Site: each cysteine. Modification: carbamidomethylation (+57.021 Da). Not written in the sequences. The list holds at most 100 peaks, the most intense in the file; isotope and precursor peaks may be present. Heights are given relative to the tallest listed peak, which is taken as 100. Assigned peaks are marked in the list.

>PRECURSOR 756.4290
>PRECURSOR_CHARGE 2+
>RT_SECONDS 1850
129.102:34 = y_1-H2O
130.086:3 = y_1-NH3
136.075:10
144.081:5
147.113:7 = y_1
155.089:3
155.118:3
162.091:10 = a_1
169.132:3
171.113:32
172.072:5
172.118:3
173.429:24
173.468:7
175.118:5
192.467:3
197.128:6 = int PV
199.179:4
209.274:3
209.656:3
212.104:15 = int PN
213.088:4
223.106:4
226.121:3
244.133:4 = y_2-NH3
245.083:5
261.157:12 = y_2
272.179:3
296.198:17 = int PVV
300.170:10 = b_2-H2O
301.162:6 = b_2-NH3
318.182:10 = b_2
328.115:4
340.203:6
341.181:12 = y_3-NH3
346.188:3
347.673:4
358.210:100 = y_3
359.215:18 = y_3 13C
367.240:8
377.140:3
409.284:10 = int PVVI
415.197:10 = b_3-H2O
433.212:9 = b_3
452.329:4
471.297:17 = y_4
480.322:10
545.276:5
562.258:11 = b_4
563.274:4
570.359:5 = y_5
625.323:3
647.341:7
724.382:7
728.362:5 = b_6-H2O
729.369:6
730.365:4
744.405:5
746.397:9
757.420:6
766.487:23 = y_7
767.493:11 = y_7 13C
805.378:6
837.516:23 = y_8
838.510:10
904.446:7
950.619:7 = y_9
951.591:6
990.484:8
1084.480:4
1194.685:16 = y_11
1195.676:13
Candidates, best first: {"(ac)-FKDEIAPVVIPNK": 0.80, "FK(ac)DEIAPVVIPNK": 0.05}
These differ only in where the modification sits.

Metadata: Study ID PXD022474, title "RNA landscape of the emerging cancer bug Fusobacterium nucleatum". The sample is from Fusobacterium nucleatum subsp. nucleatum ATCC 23726. Recorded for this sample: strain: ATCC 23726. The proteins underwent trypsin digestion. Note that the data were acquired on Orbitrap Fusion with HCD fragmentation.